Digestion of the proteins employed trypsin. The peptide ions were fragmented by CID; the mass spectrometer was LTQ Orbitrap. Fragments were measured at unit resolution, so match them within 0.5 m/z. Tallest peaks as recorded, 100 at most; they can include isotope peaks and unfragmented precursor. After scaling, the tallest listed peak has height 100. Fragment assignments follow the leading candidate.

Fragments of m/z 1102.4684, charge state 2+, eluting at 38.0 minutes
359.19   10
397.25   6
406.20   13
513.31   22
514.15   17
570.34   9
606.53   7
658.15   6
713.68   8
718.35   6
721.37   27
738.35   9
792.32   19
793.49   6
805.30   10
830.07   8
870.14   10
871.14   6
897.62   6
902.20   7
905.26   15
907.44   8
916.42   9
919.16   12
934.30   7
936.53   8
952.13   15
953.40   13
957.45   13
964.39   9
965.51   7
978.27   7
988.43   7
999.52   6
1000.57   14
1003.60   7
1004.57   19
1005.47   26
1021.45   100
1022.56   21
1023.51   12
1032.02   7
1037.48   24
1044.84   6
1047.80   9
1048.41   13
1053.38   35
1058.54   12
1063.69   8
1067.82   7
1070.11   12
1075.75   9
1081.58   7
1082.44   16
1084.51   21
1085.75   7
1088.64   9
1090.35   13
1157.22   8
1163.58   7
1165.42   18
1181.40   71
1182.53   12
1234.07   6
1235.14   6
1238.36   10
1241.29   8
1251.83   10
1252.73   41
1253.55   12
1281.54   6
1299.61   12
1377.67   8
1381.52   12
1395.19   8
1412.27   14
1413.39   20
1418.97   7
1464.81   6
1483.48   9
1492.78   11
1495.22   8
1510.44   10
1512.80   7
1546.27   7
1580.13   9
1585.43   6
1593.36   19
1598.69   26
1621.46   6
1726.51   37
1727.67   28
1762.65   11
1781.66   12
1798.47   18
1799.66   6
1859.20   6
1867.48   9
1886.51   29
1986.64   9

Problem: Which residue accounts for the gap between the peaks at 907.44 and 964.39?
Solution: Difference 56.95, in line with glycine (G) (residue mass 57.02).

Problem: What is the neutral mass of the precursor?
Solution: Neutral mass: 2202.922 Da; formula: (m/z − 1.00728) × 2.

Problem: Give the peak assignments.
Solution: 406.20 (y4), 721.37 (y7), 792.32 (y8), 793.49 (y8 13C), 805.30 (b8-H2O), 907.44 (y9), 934.30 (b9-H2O), 952.13 (b9), 964.39 (y10), 965.51 (y10 13C), 1000.57 (y20++), 1005.47 (b10-H2O), 1021.45 (y11), 1022.56 (y11 13C), 1163.58 (y12-H2O), 1165.42 (b11-H2O), 1181.40 (y12), 1182.53 (y12 13C), 1252.73 (y13), 1253.55 (y13 13C), 1381.52 (y14), 1412.27 (b14), 1483.48 (b15), 1510.44 (y15), 1598.69 (b16), 1621.46 (y16-H2O), 1726.51 (y17), 1727.67 (y17 13C), 1798.47 (b18), 1799.66 (b18 13C), 1986.64 (b20)

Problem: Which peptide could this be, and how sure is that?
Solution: GFSSVSEEEAC[Carbamidomethyl]GGDADSLSTAK (confidence 0.99)

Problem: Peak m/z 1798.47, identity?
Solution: m/z 1798.47 corresponds to b18, i.e. the first 18 residues (GFSSVSEEEACGGDADSL), charge 1+.

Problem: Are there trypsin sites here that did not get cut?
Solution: There are none.